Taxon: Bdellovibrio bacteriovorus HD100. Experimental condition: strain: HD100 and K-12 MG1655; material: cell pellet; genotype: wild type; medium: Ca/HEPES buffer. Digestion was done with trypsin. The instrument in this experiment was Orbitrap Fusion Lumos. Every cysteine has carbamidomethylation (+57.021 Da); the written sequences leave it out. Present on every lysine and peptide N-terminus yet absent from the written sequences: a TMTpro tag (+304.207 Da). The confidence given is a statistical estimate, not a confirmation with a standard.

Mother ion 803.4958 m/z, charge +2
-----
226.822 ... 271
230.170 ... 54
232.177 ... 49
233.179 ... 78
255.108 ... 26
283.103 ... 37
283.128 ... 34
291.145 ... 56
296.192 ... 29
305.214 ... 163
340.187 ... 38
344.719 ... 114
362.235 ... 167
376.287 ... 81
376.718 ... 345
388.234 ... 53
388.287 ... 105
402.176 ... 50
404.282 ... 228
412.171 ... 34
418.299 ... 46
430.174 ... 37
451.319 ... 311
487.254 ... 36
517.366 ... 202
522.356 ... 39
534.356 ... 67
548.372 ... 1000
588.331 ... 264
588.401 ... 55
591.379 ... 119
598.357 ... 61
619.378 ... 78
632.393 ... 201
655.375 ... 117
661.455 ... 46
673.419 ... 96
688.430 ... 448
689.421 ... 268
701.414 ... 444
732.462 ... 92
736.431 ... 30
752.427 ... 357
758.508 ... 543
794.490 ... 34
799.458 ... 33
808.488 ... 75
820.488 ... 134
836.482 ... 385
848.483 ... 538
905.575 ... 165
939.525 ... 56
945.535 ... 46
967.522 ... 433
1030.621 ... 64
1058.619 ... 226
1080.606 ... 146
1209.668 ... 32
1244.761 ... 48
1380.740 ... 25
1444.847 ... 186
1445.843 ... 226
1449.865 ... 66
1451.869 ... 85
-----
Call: GPELFPLPK
Est. probability: 0.99
Alternatives: none close
Mods: only the fixed ones
Calculated mass: 1604.9787 Da
Precursor error: -1.0 ppm
Explained intensity: 44%
Backbone bonds with an ion: 7 of 8
Species: Bdellovibrio bacteriovorus
Explained peaks: y2 at 548.372; y4 at 758.508; b5 at 848.483; b4 at 701.414; y1 at 451.319; b3 at 588.331; b7 at 1058.619; b1 at 362.235; y5 at 905.575; intact tag at 305.214; a5 at 820.488; a4 at 673.419; a7 at 1030.621; y8 at 1244.761; b6 at 945.535; y3 at 661.455; int PEL at 340.187; int PELF at 487.254; precursor-18^2 at 794.490